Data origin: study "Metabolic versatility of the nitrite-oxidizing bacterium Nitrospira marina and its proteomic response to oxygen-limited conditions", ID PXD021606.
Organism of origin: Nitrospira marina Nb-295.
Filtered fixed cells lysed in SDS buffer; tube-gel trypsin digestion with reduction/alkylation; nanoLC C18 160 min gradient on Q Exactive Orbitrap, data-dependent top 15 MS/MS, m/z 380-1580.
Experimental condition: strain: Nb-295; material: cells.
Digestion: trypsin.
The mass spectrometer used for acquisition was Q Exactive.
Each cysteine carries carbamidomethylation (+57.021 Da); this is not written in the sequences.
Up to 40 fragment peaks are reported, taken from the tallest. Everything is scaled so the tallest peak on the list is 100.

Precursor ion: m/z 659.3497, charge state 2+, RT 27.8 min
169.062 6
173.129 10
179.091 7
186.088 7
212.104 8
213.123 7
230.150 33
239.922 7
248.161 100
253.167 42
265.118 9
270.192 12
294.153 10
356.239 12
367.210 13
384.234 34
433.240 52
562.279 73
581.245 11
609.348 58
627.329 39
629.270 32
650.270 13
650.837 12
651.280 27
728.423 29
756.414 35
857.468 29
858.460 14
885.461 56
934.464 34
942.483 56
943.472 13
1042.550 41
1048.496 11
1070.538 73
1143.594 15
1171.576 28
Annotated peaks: 248.16 is y2 | 562.28 is y5 | 1070.54 is b9 | 609.35 is b5 | 885.46 is b7 | 942.48 is b8 | 433.24 is y4 | 253.17 is b2-17 | 756.41 is b6 | 934.46 is y8 | 384.23 is b3 | 230.15 is y2-18 | 857.47 is a7 | 728.42 is a6 | 1171.58 is b10 | 1143.59 is a10 | 367.21 is b3-17 | 270.19 is b2 | 356.24 is a3 | 650.84 is parent-17^2 | 1048.50 is y9 | 212.10 is internal NP | 186.09 is internal GQ
Candidate: VR[Methyl]NPQFEGQTK
Chance of being right: 0.90
Runners-up: n/a
Modifications: methylation on R2 | Formula: C57H92N18O18 | Calculated mass: 1316.6837 Da | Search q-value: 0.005